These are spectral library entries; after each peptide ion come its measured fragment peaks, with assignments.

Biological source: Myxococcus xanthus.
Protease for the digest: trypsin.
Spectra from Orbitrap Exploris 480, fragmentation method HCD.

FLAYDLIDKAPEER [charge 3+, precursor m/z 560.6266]
1185.61:0.068 y10
1116.56:0.021
1070.58:0.064 y9
991.51:0.017
973.51:0.019
957.50:0.262 y8
955.61:0.032
952.54:0.017
951.52:0.042
950.53:0.094
923.55:0.033
922.55:0.031
892.48:0.019
890.46:0.068
884.58:0.136
883.57:0.037
878.43:0.114
872.45:0.026
862.43:0.027
844.42:0.519 y7
837.44:0.073
827.40:0.025
819.44:0.046
813.54:0.072
812.54:0.019
805.40:0.022
783.43:0.017
780.42:0.088
779.37:0.047
766.90:0.193 y13(2+)
765.34:0.024
742.50:0.070
729.39:0.241 y6
726.43:0.045
710.36:1.000 y12(2+)
702.39:0.109
701.35:0.032 y12-H2O(2+)
694.36:0.020
691.43:0.056
674.84:0.249 y11(2+)
672.34:0.031
645.85:0.109
622.35:0.078
614.44:0.043
613.44:0.030
601.29:0.293 y5
593.31:0.162 y10(2+)
588.34:0.086
584.79:0.021 y10-NH3(2+)
576.30:0.057
554.29:0.117
551.79:0.025
551.29:0.020
548.30:0.041
544.36:0.046
543.31:0.019
535.79:0.124 y9(2+)
533.29:0.083
532.96:0.052
531.80:0.071
530.26:0.303 y4
514.37:0.030
513.23:0.028 y4-NH3
509.27:0.071
498.23:0.042
479.25:0.056 y8(2+)
470.24:0.041
463.22:0.174 internal LAYD
457.24:0.025
450.26:0.029
435.22:0.080
431.26:0.052
425.72:0.017
422.71:0.028 y7(2+)
418.20:0.020
413.24:0.029
408.22:0.041
401.29:0.029
397.18:0.018
392.18:0.068 internal YDL
371.23:0.023
365.20:0.032 y6(2+)
363.72:0.030
350.13:0.405 internal AYD
342.20:0.039 internal DLI
340.16:0.088
332.20:0.040 b3
312.17:0.064
306.14:0.052
304.16:0.219 y2
301.12:0.027
294.18:0.033
283.14:0.060
279.10:0.075 internal YD
272.17:0.023
267.15:0.021
265.63:0.024 y4(2+)
261.16:0.310 b2
259.07:0.060
255.15:0.079
How sure: 0.99

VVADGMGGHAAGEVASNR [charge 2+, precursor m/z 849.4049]
1551.65:0.035
1523.64:0.034
1500.68:0.110
1499.66:0.198 y16
1476.59:0.024
1466.65:0.028
1428.62:0.148 y15
1331.60:0.037
1322.61:0.082 b15
1313.59:0.190 y14
1256.58:0.094 y13
1251.57:0.099 b14
1243.55:0.046
1152.51:0.121 b13
1133.49:0.133
1125.81:0.013
1125.54:0.594 y12
1089.46:0.025
1068.52:0.220 y11
1023.46:0.047 b12
1011.50:0.279 y10
966.44:0.198 b11
953.42:0.024
895.41:0.243 b10
877.39:0.033 b10-H2O
874.44:0.620 y9
867.41:0.073
841.39:0.089
840.40:0.515 p-H2O(2+)
831.38:0.034
828.39:0.037
827.89:0.032
827.37:0.031
824.37:0.265 b9
817.37:0.027
806.35:0.031 b9-H2O
805.39:0.026
804.86:0.043
803.40:0.544 y8
800.37:0.152
799.86:0.212 y17(2+)
797.37:0.045
796.38:0.133
784.38:0.047
753.33:0.023
750.34:1.000 y16(2+)
741.33:0.090 y16-H2O(2+)
732.36:0.354 y7
714.82:0.284 y15(2+)
710.82:0.036
708.41:0.052
705.81:0.051 y15-H2O(2+)
697.28:0.047
687.31:0.043 b8
675.34:0.065 y6
657.30:0.881 y14(2+)
648.30:0.058 y14-H2O(2+)
631.28:0.035
630.29:0.035 b7
628.79:0.104 y13(2+)
626.23:0.041
619.25:0.023
612.29:0.028
588.25:0.024
573.27:0.040 b6
565.30:0.112
563.27:0.245 y12(2+)
547.29:0.052
546.30:0.188 y5
544.30:0.026
534.77:0.023 y11(2+)
531.23:0.029
506.25:0.096 y10(2+)
497.27:0.061
474.20:0.073
447.23:0.221 y4
442.23:0.058 b5
440.27:0.021
430.21:0.029 y4-NH3
398.20:0.024
385.21:0.073 b4
376.19:0.122 y3
367.20:0.065 b4-H2O
343.16:0.045 internal VADG
289.16:0.050 y2
272.52:0.027
270.18:0.038 b3
260.48:0.022
How sure: 0.99

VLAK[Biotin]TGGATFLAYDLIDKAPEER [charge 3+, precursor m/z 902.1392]
1532.78:0.046 y13
1419.71:0.135 y12
1385.77:0.076
1371.72:0.052
1370.64:0.061
1350.66:0.053
1349.68:0.080
1348.66:0.156 y11
1246.63:0.341 y21(2+)
1211.09:0.149 y20(2+)
1203.12:0.069
1185.61:0.136 y10
1157.65:0.069
1134.60:0.052
1134.06:0.139
1070.57:0.140 y9
1046.52:0.057
1034.03:1.000 y19(2+)
1033.56:0.059
1025.52:0.072 y19-NH3(2+)
1009.49:0.043
999.50:0.178
999.02:0.052
989.51:0.055
983.50:0.704 y18(2+)
958.51:0.082
957.50:0.147 y8
956.01:0.052
954.99:0.138 y17(2+)
941.98:0.053
941.46:0.050
896.47:0.278 p-NH3(3+)
896.14:0.148 p-H2O(3+)
893.95:0.067
893.43:0.071
891.45:0.121
890.96:0.109 y15(2+)
890.46:0.063
885.44:0.048
882.43:0.053 y15-NH3(2+)
880.43:0.072
870.48:0.063
869.12:0.187 y22(3+)
863.46:0.073
844.42:0.270 y7
840.44:0.061 y14(2+)
835.44:0.040 b7-H2O
831.43:0.530 y14-H2O(2+)
825.76:0.144
825.41:0.176
807.75:0.392
805.39:0.054
804.74:0.041
802.08:0.157
801.74:0.094
792.39:0.042
783.43:0.041
781.40:0.040
777.43:0.042
767.41:0.050
766.90:0.068 y13(2+)
756.38:0.122
739.41:0.121 b5
738.39:0.054
730.40:0.089
729.38:0.192 y6
721.40:0.098 b5-H2O
710.87:0.050
710.35:0.055 y12(2+)
705.37:0.040
701.36:0.059 y12-H2O(2+)
674.84:0.091 y11(2+)
648.35:0.044
643.35:0.067 b11(2+)
638.37:0.241 b4
601.29:0.216 y5
577.81:0.069 b10-H2O(2+)
567.30:0.041
539.30:0.069 internal LAK[Biotin]
537.27:0.040
536.29:0.049
535.80:0.070 y9(2+)
530.25:0.260 y4
529.27:0.047
527.27:0.113 internal AK[Biotin]T
457.24:0.040
456.23:0.053 internal K[Biotin]T
426.22:0.174 internal AK[Biotin]
410.08:0.042
383.17:0.113
366.13:0.053
365.20:0.074 y6(2+)
329.18:0.050
327.18:0.054
312.16:0.045
310.16:0.882
304.16:0.171 y2
300.17:0.054
284.20:0.055 b3
279.10:0.040 internal YD
How sure: 0.90

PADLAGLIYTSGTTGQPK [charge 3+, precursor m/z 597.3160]
1134.59:0.045 y11-H2O
1055.66:0.064
1039.51:0.406 y10
1021.50:0.195 y10-H2O
1010.51:0.066
1003.49:0.047
997.53:0.054 b10-H2O
966.52:0.046
965.55:0.036
962.50:0.036
924.57:0.063
914.49:0.103 b9
897.42:0.074
893.60:0.069
892.61:0.136
886.44:0.047
876.44:0.633 y9
872.44:0.074
871.93:0.034
864.42:0.044
858.44:0.114 y9-H2O
840.41:0.051
826.37:0.040
825.49:0.080
824.43:0.044
793.53:0.267
781.42:0.077
778.33:0.040
775.39:0.810 y8
770.41:0.167
757.39:0.184 y8-H2O
751.44:0.537 b8
733.45:0.035
727.32:0.053
723.44:0.087 a8
717.35:0.040
701.38:0.068
688.36:0.588 y7
670.35:0.089 y7-H2O
651.87:0.079
638.35:1.000 b7
633.28:0.047
631.34:0.159 y6
620.34:0.125 b7-H2O
615.27:0.041
611.37:0.128
610.36:0.457 a7
591.98:0.046
591.31:0.079 p-H2O(3+)
589.31:0.064
585.30:0.048
583.35:0.047
568.29:0.036 y11-NH3(2+)
565.82:0.038
553.80:0.058
543.29:0.043
541.34:0.043
532.23:0.050
530.29:0.215 y5
525.27:0.344 b6
514.23:0.054
513.31:0.038
511.25:0.069 y10-H2O(2+)
508.28:0.079
507.26:0.159 b6-H2O
502.25:0.040
499.27:0.059
497.28:0.038
493.74:0.039
479.27:0.037
470.26:0.103
468.25:0.139 b5
440.32:0.035
440.25:0.041
429.72:0.081 y9-H2O(2+)
429.24:0.183 y4
428.26:0.100
400.20:0.077
397.21:0.173 b4
394.17:0.095
382.19:0.122
379.20:0.067 b4-H2O
376.22:0.065
370.19:0.038
369.21:0.047 a4
361.18:0.048
360.19:0.076
357.18:0.041 internal DLAG
355.24:0.093 internal LAGL
335.68:0.058 y7-H2O(2+)
327.24:0.034
326.17:0.035
319.68:0.042
314.13:0.070
305.69:0.038
301.13:0.151
287.14:0.068 internal TGQ
284.12:0.376 b3
273.14:0.083
265.12:0.114 internal YT
How sure: 0.99